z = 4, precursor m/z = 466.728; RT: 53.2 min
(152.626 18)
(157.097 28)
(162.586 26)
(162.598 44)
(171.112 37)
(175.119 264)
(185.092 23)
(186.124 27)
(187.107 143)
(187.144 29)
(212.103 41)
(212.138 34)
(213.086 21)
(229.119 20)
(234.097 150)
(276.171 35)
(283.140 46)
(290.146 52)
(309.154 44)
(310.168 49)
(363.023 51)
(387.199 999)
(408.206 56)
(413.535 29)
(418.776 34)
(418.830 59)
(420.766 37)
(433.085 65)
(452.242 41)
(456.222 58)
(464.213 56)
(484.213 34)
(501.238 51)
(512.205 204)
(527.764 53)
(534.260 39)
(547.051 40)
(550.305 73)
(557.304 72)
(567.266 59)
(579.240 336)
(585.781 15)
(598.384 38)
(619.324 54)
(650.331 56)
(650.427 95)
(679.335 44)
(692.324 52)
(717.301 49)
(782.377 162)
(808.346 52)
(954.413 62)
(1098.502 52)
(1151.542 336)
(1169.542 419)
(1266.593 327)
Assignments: 157.097 -> SP-CO internal, 175.119 -> y1, 185.092 -> SP internal, 186.124 -> GK internal, 212.103 -> PN internal, 213.086 -> PD internal, 229.119 -> DL internal, 276.171 -> FK internal, 283.140 -> b3-H2O, 290.146 -> y2, 309.154 -> PPN internal, 387.199 -> y3, 464.213 -> b4, 484.213 -> y4-NH3, 501.238 -> y4, 579.240 -> b5, 692.324 -> b6, 782.377 -> y7, 954.413 -> b8, 1151.542 -> b10-H2O, 1169.542 -> b10, 1266.593 -> b11
Top candidate: DGKYDLDFKSPPNPDR [high]
Mods: none; Explained intensity: 64%; Backbone bonds with an ion: 11 of 15; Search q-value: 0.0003; Residues the ladder does not order: D1-Y4, D7-F8

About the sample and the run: The biological material was derived from Carassius carassius. Sample details: material: brain; extract: phosphopeptides (TiO2 enrichment). Protease used: trypsin. The instrument used was Q Exactive.